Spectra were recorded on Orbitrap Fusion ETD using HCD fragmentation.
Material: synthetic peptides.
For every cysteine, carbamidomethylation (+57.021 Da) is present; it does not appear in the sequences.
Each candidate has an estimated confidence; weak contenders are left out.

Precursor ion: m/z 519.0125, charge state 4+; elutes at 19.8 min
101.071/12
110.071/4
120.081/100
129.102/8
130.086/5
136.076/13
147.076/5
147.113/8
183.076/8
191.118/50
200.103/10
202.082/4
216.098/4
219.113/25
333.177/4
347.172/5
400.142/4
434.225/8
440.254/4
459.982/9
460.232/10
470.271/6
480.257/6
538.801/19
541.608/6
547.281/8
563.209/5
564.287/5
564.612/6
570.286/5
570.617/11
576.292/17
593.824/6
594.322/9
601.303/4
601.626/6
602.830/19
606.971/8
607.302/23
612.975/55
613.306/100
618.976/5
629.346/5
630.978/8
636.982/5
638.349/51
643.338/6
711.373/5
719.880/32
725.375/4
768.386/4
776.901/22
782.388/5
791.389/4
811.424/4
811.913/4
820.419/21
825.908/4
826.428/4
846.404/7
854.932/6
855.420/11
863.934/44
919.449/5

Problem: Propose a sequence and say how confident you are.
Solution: FAQSSNYAQHLRVHTGEK
Certainty: high

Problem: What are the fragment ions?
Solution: 120.081 (imm(F)), 638.349 (y11(2+)), 191.118 (a2), 863.934 (y15(2+)), 719.880 (y12(2+)), 219.113 (b2), 776.901 (y13(2+)), 602.830 (y10(2+)), 538.801 (y9(2+)), 576.292 (y15(3+)), 136.076 (imm(Y)), 101.071 (imm(Q)), 855.420 (y15-17(2+)), 200.103 (int AQ), 594.322 (y10-17(2+)), 129.102 (y1-18), 147.113 (y1), 434.225 (y4), 854.932 (y15-18(2+)), 480.257 (y12(3+)), 470.271 (y8(2+)), 593.824 (y10-18(2+)), 347.172 (b3), 711.373 (y12-17(2+)), 919.449 (y16-17(2+)), 618.976 (y16(3+)), 130.086 (y1-17), 629.346 (y11-18(2+)), 333.177 (y3), 202.082 (int SN), 110.071 (imm(H)), 768.386 (y13-17(2+)), 216.098 (int QS)

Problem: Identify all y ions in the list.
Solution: y1, y3, y4, y8, y9, y10, y11, y12, y13, y15 and y16.

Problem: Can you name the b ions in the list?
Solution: b2 and b3.

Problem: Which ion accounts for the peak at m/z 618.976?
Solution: That's y16(3+) at m/z 618.976, in other words the last 16 residues (QSSNYAQHLRVHTGEK), charge 3+.